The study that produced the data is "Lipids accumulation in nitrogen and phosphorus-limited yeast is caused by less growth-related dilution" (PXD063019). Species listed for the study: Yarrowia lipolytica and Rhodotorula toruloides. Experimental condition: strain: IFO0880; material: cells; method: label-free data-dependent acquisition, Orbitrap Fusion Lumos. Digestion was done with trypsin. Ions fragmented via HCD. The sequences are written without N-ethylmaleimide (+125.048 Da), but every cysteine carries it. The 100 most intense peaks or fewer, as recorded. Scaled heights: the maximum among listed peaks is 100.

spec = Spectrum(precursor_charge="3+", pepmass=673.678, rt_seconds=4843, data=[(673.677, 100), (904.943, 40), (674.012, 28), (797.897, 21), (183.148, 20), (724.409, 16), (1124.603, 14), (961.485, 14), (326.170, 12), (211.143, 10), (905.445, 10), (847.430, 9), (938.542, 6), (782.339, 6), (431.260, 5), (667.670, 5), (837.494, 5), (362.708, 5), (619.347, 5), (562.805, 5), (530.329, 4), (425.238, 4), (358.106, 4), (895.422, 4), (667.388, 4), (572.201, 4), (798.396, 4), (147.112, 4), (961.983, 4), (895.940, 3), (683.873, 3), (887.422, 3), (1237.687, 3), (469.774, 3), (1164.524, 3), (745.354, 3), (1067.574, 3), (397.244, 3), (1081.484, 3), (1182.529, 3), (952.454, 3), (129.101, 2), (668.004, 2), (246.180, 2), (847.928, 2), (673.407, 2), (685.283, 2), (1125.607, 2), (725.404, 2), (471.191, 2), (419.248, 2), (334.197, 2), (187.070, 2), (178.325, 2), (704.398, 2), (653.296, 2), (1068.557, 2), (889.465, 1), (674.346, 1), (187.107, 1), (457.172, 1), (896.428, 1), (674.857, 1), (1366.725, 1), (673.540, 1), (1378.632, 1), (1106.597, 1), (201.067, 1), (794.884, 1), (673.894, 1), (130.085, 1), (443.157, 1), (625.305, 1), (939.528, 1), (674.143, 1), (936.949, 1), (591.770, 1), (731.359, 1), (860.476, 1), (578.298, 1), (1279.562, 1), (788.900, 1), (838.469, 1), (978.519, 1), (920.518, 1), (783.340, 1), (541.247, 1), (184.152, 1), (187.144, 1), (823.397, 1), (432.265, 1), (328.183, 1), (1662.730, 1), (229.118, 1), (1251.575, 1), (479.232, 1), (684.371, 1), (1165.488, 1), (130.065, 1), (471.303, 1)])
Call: PLDVCEIGETIGHVGQVK
Confidence: 99%
Modified residues: only the fixed ones; Calculated mass: 2018.0143 Da; Bond coverage: 17 of 17; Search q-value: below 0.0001; Neutral mass: 2018.012 Da; Cleavage: one end was not made by the enzyme; Order not shown by the fragments: none
Peak labels: 129.101 = y1-H2O; 130.085 = y1-NH3; 147.112 = y1; 183.148 = a2; 184.152 = a2+i; 187.070 = int. GE; 211.143 = b2; 229.118 = int. LD; 246.180 = y2; 326.170 = b3; 334.197 = y6^2; 358.106 = int. CE; 362.708 = y7^2; 397.244 = a4; 419.248 = y8^2; 425.238 = b4; 431.260 = y4; 432.265 = y4+i; 443.157 = int. DVC; 457.172 = int. VCE; 469.774 = y9^2; 471.191 = int. CEI; 530.329 = y5; 562.805 = y11^2; 572.201 = int. DVCE; 619.347 = y12^2; 653.296 = b5; 667.388 = y6; 667.670 = p-H2O^3; 668.004 = p-H2O^3+i; 673.677 = p^3; 674.012 = p^3+i; 674.346 = p^3+2i; 683.873 = y13^2; 684.371 = y13^2+i; 724.409 = y7; 745.354 = b13^2; 782.339 = b6; 783.340 = b6+i; 788.900 = y14-H2O^2; 794.884 = b14^2; 797.897 = y14^2; 798.396 = y14^2+i; 823.397 = b15^2; 837.494 = y8; 847.430 = y15^2; 847.928 = y15^2+i; 887.422 = b16^2; 895.422 = b7; 895.940 = y16-H2O^2; 896.428 = b7+i; 904.943 = y16^2; 905.445 = y16^2+i; 936.949 = b17^2; 938.542 = y9; 961.485 = y17^2; 961.983 = y17^2+i; 1067.574 = y10; 1081.484 = b9; 1106.597 = y11-H2O; 1124.603 = y11; 1125.607 = y11+i; 1164.524 = b10-H2O; 1182.529 = b10; 1237.687 = y12; 1366.725 = y13